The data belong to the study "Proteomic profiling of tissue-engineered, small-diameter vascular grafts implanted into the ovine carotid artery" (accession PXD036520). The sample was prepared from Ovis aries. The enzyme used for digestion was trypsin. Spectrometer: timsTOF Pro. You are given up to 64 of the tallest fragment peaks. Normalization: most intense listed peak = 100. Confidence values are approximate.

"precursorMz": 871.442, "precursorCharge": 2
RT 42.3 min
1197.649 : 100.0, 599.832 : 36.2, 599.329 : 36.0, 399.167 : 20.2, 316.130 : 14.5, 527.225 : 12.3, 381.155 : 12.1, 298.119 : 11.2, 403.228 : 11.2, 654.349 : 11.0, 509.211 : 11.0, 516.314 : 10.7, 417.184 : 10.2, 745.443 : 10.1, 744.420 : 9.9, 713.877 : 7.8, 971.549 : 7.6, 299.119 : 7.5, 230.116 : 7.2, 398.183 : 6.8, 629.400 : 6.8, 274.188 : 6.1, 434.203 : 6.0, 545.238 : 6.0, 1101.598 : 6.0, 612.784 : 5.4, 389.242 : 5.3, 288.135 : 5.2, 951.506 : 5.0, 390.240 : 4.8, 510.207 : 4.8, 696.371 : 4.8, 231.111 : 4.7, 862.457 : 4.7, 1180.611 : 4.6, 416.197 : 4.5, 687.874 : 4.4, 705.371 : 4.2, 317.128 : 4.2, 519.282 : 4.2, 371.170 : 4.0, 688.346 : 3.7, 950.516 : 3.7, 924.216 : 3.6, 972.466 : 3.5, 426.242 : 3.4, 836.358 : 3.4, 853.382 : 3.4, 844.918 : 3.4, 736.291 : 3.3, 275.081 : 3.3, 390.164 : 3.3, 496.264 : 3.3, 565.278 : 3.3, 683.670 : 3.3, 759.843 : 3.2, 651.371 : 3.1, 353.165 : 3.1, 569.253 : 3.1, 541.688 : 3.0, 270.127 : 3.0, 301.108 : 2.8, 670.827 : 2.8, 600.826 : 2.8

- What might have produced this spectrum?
  #1 EWTQPENLDLLEVR (0.99)

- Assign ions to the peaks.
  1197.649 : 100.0 y10, 599.832 : 36.2 y10 2+ iso1, 599.329 : 36.0 y10 2+, 399.167 : 20.2 b3-H2O, 316.130 : 14.5 b2, 527.225 : 12.3 b4-H2O, 381.155 : 12.1 n/a, 298.119 : 11.2 b2-H2O, 403.228 : 11.2 y3, 654.349 : 11.0 y11-H2O 2+, 509.211 : 11.0 n/a, 516.314 : 10.7 y4, 417.184 : 10.2 b3, 745.443 : 10.1 n/a, 744.420 : 9.9 y6, 713.877 : 7.8 y12 2+, 971.549 : 7.6 y8, 299.119 : 7.5 n/a, 230.116 : 7.2 n/a, 398.183 : 6.8 int. WTQ-H2O, 629.400 : 6.8 y5, 274.188 : 6.1 y2, 434.203 : 6.0 n/a, 545.238 : 6.0 b4, 1101.598 : 6.0 n/a, 612.784 : 5.4 n/a, 389.242 : 5.3 n/a, 288.135 : 5.2 a2, 951.506 : 5.0 n/a, 390.240 : 4.8 n/a, 510.207 : 4.8 n/a, 696.371 : 4.8 n/a, 231.111 : 4.7 n/a, 862.457 : 4.7 n/a, 1180.611 : 4.6 y10-NH3, 416.197 : 4.5 int. WTQ, 687.874 : 4.4 n/a, 705.371 : 4.2 y12-NH3 2+, 317.128 : 4.2 n/a, 519.282 : 4.2 n/a, 371.170 : 4.0 n/a, 688.346 : 3.7 n/a, 950.516 : 3.7 n/a, 924.216 : 3.6 n/a, 972.466 : 3.5 n/a, 426.242 : 3.4 n/a, 836.358 : 3.4 n/a, 853.382 : 3.4 n/a, 844.918 : 3.4 n/a, 736.291 : 3.3 n/a, 275.081 : 3.3 n/a, 390.164 : 3.3 n/a, 496.264 : 3.3 n/a, 565.278 : 3.3 n/a, 683.670 : 3.3 n/a, 759.843 : 3.2 n/a, 651.371 : 3.1 n/a, 353.165 : 3.1 n/a, 569.253 : 3.1 n/a, 541.688 : 3.0 n/a, 270.127 : 3.0 n/a, 301.108 : 2.8 n/a, 670.827 : 2.8 n/a, 600.826 : 2.8 n/a